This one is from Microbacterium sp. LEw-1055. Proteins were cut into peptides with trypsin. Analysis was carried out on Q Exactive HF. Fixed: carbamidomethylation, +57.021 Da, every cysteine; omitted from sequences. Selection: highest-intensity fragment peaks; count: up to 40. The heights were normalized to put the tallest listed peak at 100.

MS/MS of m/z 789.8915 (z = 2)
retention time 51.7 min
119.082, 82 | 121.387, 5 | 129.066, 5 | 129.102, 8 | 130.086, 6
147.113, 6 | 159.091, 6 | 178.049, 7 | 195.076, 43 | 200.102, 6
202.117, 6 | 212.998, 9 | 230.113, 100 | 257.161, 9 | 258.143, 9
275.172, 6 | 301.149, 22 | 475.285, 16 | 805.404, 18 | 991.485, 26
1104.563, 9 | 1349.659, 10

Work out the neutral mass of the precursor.
1577.768 Da, which is the difference m/z − 1.00728 multiplied by 2.

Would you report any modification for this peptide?
Negative.

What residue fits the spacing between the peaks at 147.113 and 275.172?
The observed gap, 128.059, agrees with the residue mass of glutamine (Q), 128.059.

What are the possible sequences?
TQASSLWNTDTVQK [99%]

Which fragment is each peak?
147.113 = y1, 275.172 = y2, 475.285 = y4, 805.404 = y7, 991.485 = y8, 1104.563 = y9, 1349.659 = y12, 230.113 = b2, 301.149 = b3, 129.102 = y1-H2O, 130.086 = y1-NH3, 257.161 = y2-H2O, 258.143 = y2-NH3, 202.117 = a2, 200.102 = int(QA), 159.091 = immonium W